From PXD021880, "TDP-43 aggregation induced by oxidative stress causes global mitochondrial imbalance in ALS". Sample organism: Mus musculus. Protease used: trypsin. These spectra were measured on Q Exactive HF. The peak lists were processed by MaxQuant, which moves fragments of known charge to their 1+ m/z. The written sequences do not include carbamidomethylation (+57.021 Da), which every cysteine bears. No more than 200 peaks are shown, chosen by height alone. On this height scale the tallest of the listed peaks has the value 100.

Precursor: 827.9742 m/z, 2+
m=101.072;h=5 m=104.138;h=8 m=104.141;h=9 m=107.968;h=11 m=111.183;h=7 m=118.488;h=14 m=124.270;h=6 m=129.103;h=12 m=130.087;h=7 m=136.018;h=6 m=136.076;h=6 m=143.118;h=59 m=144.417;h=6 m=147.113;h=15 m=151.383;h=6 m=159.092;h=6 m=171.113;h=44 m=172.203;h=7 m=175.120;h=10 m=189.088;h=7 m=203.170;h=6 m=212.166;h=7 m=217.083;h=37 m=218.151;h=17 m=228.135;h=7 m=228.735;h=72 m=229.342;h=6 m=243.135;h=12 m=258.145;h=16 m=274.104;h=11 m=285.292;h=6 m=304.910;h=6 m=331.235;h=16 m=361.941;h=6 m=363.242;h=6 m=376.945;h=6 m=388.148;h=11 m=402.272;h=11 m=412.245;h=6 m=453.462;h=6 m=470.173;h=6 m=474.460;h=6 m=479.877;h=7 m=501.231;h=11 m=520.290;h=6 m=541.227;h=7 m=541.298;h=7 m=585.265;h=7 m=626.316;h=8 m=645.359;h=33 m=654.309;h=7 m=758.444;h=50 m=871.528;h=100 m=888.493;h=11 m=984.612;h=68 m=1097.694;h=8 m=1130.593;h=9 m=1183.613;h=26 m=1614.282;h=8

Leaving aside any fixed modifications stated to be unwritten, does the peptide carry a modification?
No reportable modification.

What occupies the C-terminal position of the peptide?
Lysine, written K.

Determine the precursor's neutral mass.
The value is 1653.934 Da, the product of (m/z − 1.00728) and 2.

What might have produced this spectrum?
1. AVSEGNLLLLNEALAK | firm, 99%

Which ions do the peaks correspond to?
[(129.103, "y1-H2O"), (130.087, "y1-NH3"), (143.118, "a2"), (147.113, "y1"), (171.113, "b2"), (189.088, "int(SE-CO)"), (217.083, "int(SE)"), (218.151, "y2"), (228.135, "int(NL)"), (258.145, "b3"), (274.104, "int(SEG)"), (331.235, "y3"), (388.148, "int(SEGN)"), (402.272, "y4"), (541.227, "b6-NH3"), (645.359, "y6"), (654.309, "b7-NH3"), (758.444, "y7"), (871.528, "y8"), (984.612, "y9"), (1097.694, "y10")]

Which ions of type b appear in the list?
b2 and b3.

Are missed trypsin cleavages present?
None present.

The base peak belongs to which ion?
The m/z 871.528 peak is y8, meaning the last 8 residues (LLNEALAK), charge 1+.